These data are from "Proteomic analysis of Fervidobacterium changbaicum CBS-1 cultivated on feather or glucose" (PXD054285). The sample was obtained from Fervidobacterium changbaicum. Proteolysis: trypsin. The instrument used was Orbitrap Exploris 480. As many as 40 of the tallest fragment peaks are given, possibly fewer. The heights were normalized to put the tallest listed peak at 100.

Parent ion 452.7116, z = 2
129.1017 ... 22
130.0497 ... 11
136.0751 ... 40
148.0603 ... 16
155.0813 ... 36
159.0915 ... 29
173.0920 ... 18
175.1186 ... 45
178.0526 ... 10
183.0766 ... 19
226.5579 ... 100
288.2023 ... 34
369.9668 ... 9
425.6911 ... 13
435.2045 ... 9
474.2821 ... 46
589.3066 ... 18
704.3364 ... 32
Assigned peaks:
y1 +R	175.1186
y2 +L	288.2023
y3 +W	474.2821
y4 +D	589.3066
y5 +D	704.3364
b2-H2O	183.0766
a2	173.0920
W immonium	159.0915
Matches:
  EADDWLR [high]
Modified residues: none; Precursor mass error: +0.0 ppm; Protein: Glycogen phosphorylase, muscle form (PYGM, P00489); Protein's organism: Oryctolagus cuniculus; Measured neutral mass: 903.409 Da; Stretches of unproven order: E1-A2